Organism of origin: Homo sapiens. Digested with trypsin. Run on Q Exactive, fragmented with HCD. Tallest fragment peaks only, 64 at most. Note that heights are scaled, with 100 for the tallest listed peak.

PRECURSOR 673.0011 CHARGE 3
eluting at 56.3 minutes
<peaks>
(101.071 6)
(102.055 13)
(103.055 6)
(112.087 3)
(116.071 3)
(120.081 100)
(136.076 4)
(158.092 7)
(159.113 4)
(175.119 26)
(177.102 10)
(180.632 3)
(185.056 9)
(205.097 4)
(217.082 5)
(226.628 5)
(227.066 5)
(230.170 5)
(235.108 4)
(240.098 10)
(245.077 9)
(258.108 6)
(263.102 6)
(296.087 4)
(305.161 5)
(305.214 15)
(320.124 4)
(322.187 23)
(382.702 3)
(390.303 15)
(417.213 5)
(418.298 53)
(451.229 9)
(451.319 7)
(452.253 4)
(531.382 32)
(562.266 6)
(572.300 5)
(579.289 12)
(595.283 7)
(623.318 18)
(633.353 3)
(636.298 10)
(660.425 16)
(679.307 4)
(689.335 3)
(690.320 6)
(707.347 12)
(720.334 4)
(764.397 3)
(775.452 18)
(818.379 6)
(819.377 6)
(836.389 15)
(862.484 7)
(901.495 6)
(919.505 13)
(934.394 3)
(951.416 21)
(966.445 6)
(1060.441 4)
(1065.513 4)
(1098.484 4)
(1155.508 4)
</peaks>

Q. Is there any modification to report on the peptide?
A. Yes. Modification(s): a TMTpro tag on the N-terminus.

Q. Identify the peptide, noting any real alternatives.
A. [TMTpro]-ILEDSGFDEQQEFR [near certain, 99%]

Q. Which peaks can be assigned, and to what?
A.
mz,ion
101.071,imm. Q
102.055,imm. E
112.087,imm. R-NH3
120.081,imm. F
158.092,y1-NH3
175.119,y1
177.102,internal GF-CO
205.097,internal GF
217.082,internal ED-CO
227.066,internal ED-H2O
235.108,internal FD-CO
240.098,internal EQ-H2O
245.077,internal ED
258.108,internal EQ
263.102,internal FD
305.161,y2-NH3
305.214,intact tag
320.124,internal GFD
322.187,y2
390.303,a1
418.298,b1
451.229,y3
531.382,b2
562.266,y4-NH3
579.289,y4
660.425,b3
689.335,y5-H2O
690.320,y5-NH3
707.347,y5
775.452,b4
818.379,y6-H2O
819.377,y6-H2O 13C
836.389,y6
862.484,b5
901.495,b6-H2O
919.505,b6
934.394,y7-NH3
951.416,y7
1098.484,y8
1155.508,y9

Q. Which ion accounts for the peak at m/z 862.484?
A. m/z: 862.484 | Ion: b5 | Description: the first 5 residues (ILEDS), charge 1+